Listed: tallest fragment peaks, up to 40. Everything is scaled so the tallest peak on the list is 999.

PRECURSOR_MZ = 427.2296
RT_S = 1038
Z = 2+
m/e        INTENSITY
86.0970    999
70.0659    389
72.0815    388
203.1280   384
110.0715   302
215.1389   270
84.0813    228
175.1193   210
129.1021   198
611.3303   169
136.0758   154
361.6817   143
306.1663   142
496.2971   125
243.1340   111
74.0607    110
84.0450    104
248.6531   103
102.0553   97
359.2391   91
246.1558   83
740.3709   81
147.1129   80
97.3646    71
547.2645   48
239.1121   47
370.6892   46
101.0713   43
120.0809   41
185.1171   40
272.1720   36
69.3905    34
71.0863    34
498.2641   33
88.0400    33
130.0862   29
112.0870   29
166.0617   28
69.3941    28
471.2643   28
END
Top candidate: LEDHIAR
ID confidence: very high, 99%
Molecular formula: C36H60N12O12 | Theoretical neutral mass: 852.4454 Da | Precursor error: -0.8 ppm | Share of listed intensity explained: 57% | Bond coverage: 6 of 6 | Species: Paracoccus denitrificans | Order not shown by the fragments: none
What each peak is: immonium E-H2O at 84.0450, immonium L/I at 86.0970, immonium D at 88.0400, immonium E at 102.0553, immonium H at 110.0715, immonium R-NH3 at 112.0870, y1 at 175.1193, a2 at 215.1389, b4-H2O 2+ at 239.1121, b2 at 243.1340, y2 at 246.1558, y4 2+ at 248.6531, y5 2+ at 306.1663, y3 at 359.2391, y6-H2O 2+ at 361.6817, y6 2+ at 370.6892, y4 at 496.2971, y5 at 611.3303, y6 at 740.3709

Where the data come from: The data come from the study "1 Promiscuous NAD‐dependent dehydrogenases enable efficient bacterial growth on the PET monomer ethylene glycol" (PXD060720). The sample originates from Paracoccus denitrificans SD1. The study asks which enzymes let Paracoccus denitrificans grow on the PET monomer ethylene glycol. Label-free whole-cell proteomics compared cells grown on ethylene glycol with cells grown on glyoxylate, and also profiled laboratory-evolved strains grown on ethylene glycol. The sample: material: cells. The proteins had been digested by trypsin. Spectra from Orbitrap Exploris 480, fragmentation method HCD.